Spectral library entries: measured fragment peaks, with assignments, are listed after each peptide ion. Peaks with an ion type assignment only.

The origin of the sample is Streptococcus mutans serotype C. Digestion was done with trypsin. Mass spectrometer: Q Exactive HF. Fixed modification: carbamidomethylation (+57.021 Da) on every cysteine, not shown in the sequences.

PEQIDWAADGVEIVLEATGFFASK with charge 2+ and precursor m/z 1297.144
227.1010: 29.9 "b2"
234.1435: 5.5 "y2"
355.1610: 100.0 "b3"
357.1767: 8.0 "internal QID"
440.2497: 6.7 "a4"
452.2492: 18.1 "y4"
468.2463: 28.1 "b4"
565.2690: 5.6 "b5-H2O"
583.2719: 49.9 "b5"
599.3112: 7.9 "y5"
656.3367: 26.6 "y6"
741.3517: 5.9 "a6"
757.3832: 24.1 "y7"
769.3467: 18.0 "b6"
828.4160: 32.7 "y8"
840.3817: 7.8 "b7"
957.4565: 22.3 "y9"
1070.5425: 26.9 "y10"
1169.6080: 24.5 "y11"
1282.7057: 14.1 "y12"
1411.7239: 17.5 "y13"
1567.8147: 18.6 "y15"
1682.8333: 19.0 "y16"
1753.8982: 28.9 "y17"
1824.9045: 20.3 "y18"
1825.9037: 25.6 "y18 iso1"
2126.0110: 9.2 "y20"
Certainty: confident

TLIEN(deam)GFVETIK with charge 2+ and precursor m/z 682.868
120.0813: 3.4 "immonium F"
129.1022: 3.4 "y1-H2O"
147.1127: 4.7 "y1"
187.1437: 100.0 "a2"
215.1387: 75.8 "b2"
231.0973: 2.3 "internal ET"
243.1335: 8.3 "internal IE"
328.2245: 3.6 "b3"
361.2444: 8.9 "y3"
419.1922: 2.7 "internal N(deam)GFV"
490.2867: 8.6 "y4"
589.3549: 8.2 "y5"
793.4473: 11.5 "y7"
908.4667: 37.0 "y8"
1019.4983: 12.7 "y9-H2O"
1037.5112: 32.9 "y9"
1150.6002: 23.5 "y10"
Certainty: confident